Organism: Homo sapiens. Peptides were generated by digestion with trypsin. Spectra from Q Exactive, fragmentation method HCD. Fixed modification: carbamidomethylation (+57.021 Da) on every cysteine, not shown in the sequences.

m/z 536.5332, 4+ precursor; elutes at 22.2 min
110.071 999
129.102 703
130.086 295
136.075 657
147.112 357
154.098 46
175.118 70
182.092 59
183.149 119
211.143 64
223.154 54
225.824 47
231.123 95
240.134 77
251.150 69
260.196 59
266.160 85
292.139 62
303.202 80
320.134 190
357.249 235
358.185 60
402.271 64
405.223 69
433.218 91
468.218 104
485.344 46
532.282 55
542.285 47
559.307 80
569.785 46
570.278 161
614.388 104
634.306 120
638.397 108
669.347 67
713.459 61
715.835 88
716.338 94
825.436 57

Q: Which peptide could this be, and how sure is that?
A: HKSDKHLYEEYVEKPLK [99%]

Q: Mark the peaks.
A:
110.071: immonium H
129.102: y1-H2O
130.086: y1-NH3
136.075: immonium Y
147.112: y1
183.149: int(PL-CO)
211.143: int(PL)
223.154: int(HL-CO)
251.150: int(HL)
260.196: y2
266.160: b2
357.249: y3
358.185: b6-H2O²⁺
468.218: b4
485.344: y4
532.282: parent-NH3⁴⁺
559.307: y13³⁺
569.785: b9²⁺
614.388: y5
634.306: b10²⁺
713.459: y6
715.835: b11²⁺
716.338: b6-NH3

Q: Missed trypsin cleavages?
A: 2, after K2 and K5.

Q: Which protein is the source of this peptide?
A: Bromodomain-containing protein 7 (BRD7, Q9NPI1), residues 8 to 24.